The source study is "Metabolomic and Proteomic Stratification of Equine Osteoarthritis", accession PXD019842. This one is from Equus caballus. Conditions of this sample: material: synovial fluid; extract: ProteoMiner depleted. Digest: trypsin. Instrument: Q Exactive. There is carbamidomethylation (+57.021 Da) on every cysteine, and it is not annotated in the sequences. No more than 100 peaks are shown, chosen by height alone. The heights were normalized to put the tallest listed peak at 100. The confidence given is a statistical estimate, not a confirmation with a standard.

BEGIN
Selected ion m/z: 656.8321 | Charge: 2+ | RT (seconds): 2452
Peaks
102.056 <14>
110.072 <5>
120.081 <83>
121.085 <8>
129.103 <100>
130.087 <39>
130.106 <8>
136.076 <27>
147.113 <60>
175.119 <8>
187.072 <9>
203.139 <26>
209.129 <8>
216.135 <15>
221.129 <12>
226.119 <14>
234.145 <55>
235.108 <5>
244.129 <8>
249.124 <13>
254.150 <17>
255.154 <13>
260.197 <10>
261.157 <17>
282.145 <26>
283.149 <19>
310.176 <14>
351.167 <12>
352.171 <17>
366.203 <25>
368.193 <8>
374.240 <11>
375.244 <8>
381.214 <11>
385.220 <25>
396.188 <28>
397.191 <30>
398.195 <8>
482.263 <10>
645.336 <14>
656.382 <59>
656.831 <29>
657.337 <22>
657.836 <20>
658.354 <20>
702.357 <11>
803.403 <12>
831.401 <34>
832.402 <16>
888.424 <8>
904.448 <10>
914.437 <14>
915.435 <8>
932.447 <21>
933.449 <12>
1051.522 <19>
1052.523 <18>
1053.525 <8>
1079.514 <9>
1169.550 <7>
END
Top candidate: RVEPYGETFSK
Posterior probability: 0.99
Not ruled out: none close
Modifications: none; Calculated mass: 1311.6459 Da; Matched intensity: 64%; Bond coverage: 7 of 10; Species: Equus caballus; Observed mass: 1311.650 Da; Residues the ladder does not order: R1-E3, P4-Y5
Peak annotations: y1+ at 147.113; y2+ at 234.145; y3+ at 381.214; b3+ at 385.220; b5+ at 645.336; b6+ at 702.357; b7+ at 831.401; b8+ at 932.447; b9+ at 1079.514; y1-H2O+ at 129.103; y1-NH3+ at 130.087; y2-H2O+ at 216.135; b3-NH3+ at 368.193; b8-H2O+ at 914.437; a7+ at 803.403; a8+ at 904.448; a9+ at 1051.522; p++ at 656.831; GE internal at 187.072; TF-CO internal at 221.129; FS internal at 235.108; TF internal at 249.124; E immonium at 102.056; F immonium at 120.081; Y immonium at 136.076; F immonium isotope at 121.085; y1-H2O+ isotope at 130.106; p++ isotope at 657.337; p++ 2nd isotope at 657.836; b7+ isotope at 832.402; b8-H2O+ isotope at 915.435; b8+ isotope at 933.449; a9+ isotope at 1052.523; a9+ 2nd isotope at 1053.525